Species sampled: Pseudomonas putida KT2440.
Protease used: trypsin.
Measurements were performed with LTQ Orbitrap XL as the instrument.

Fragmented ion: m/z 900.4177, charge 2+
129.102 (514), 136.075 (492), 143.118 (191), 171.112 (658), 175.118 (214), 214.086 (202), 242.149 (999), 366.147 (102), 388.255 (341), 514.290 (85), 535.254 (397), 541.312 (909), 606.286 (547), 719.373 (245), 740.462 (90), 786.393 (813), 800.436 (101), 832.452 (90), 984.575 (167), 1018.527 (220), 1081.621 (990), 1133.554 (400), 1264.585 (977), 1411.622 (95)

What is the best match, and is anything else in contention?
1. AVAFM[Oxidation]MDDALLAGEMAK (fairly high, 95%)

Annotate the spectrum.
y1-H2O 129.102, a2 143.118, b2 171.112, b3 242.149, int(AFM[Oxidation]) 366.147, y5 535.254, y6 606.286, y7 719.373, y8 832.452, y10 1018.527, y11 1133.554, y12 1264.585, y13 1411.622

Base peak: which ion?
The ion b3 gives the peak at m/z 242.149; it corresponds to the first 3 residues (AVA), charge 1+.

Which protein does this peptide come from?
Glutamate / aspartate ABC transporter-periplasmic binding protein (gltI, Q88NY2), residues 199 to 215.